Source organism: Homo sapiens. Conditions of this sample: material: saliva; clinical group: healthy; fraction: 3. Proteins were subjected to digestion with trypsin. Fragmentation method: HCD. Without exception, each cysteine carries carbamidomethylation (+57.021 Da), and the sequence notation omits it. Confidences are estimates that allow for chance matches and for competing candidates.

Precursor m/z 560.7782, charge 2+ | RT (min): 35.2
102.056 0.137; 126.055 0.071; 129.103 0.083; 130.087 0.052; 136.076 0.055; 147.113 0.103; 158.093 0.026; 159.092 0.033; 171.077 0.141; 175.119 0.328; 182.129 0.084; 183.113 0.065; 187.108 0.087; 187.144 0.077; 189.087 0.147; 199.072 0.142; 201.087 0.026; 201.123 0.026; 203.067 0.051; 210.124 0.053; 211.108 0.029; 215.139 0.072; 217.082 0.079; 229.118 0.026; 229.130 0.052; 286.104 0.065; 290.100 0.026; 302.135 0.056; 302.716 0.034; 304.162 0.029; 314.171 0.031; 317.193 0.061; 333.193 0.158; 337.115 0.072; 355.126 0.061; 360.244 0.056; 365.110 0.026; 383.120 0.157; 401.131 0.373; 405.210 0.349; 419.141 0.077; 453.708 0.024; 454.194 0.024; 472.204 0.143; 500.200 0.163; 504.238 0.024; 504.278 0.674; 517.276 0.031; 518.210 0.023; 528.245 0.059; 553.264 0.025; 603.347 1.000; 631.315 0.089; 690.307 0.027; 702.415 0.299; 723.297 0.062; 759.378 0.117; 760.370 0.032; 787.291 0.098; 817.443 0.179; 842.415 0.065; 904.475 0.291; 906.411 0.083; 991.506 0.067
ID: ESSN(deam)VVVTER (prob. 0.99)
Modifications: deamidation on N4
Monoisotopic mass: 1119.5408 Da
Precursor error: +0.9 ppm
Share of listed intensity explained: 65%
Source protein: Desmoglein-1 (DSG1, Q02413)
Location: 916-925
Protein's organism: Homo sapiens
Precursor neutral mass: 1119.542 Da
Order taken from the database: none
Assignments:
102.056 0.137 "a1"; 126.055 0.071 "unassigned"; 129.103 0.083 "unassigned"; 130.087 0.052 "unassigned"; 136.076 0.055 "unassigned"; 147.113 0.103 "unassigned"; 158.093 0.026 "y1-NH3"; 159.092 0.033 "unassigned"; 171.077 0.141 "unassigned"; 175.119 0.328 "y1"; 182.129 0.084 "unassigned"; 183.113 0.065 "int(VT-H2O)"; 187.108 0.087 "unassigned"; 187.144 0.077 "unassigned"; 189.087 0.147 "a2"; 199.072 0.142 "b2-H2O"; 201.087 0.026 "unassigned"; 201.123 0.026 "int(VT)"; 203.067 0.051 "int(SN(deam))"; 210.124 0.053 "unassigned"; 211.108 0.029 "unassigned"; 215.139 0.072 "unassigned"; 217.082 0.079 "b2"; 229.118 0.026 "unassigned"; 229.130 0.052 "unassigned"; 286.104 0.065 "b3-H2O"; 290.100 0.026 "int(SSN(deam))"; 302.135 0.056 "int(SN(deam)V)"; 302.716 0.034 "unassigned"; 304.162 0.029 "y2"; 314.171 0.031 "int(N(deam)VV)"; 317.193 0.061 "unassigned"; 333.193 0.158 "unassigned"; 337.115 0.072 "unassigned"; 355.126 0.061 "unassigned"; 360.244 0.056 "unassigned"; 365.110 0.026 "unassigned"; 383.120 0.157 "unassigned"; 401.131 0.373 "b4-H2O"; 405.210 0.349 "y3"; 419.141 0.077 "b4"; 453.708 0.024 "unassigned"; 454.194 0.024 "unassigned"; 472.204 0.143 "unassigned"; 500.200 0.163 "b5-H2O"; 504.238 0.024 "unassigned"; 504.278 0.674 "y4"; 517.276 0.031 "unassigned"; 518.210 0.023 "b5"; 528.245 0.059 "unassigned"; 553.264 0.025 "unassigned"; 603.347 1.000 "y5"; 631.315 0.089 "unassigned"; 690.307 0.027 "unassigned"; 702.415 0.299 "y6"; 723.297 0.062 "unassigned"; 759.378 0.117 "unassigned"; 760.370 0.032 "unassigned"; 787.291 0.098 "unassigned"; 817.443 0.179 "y7"; 842.415 0.065 "unassigned"; 904.475 0.291 "y8"; 906.411 0.083 "unassigned"; 991.506 0.067 "y9"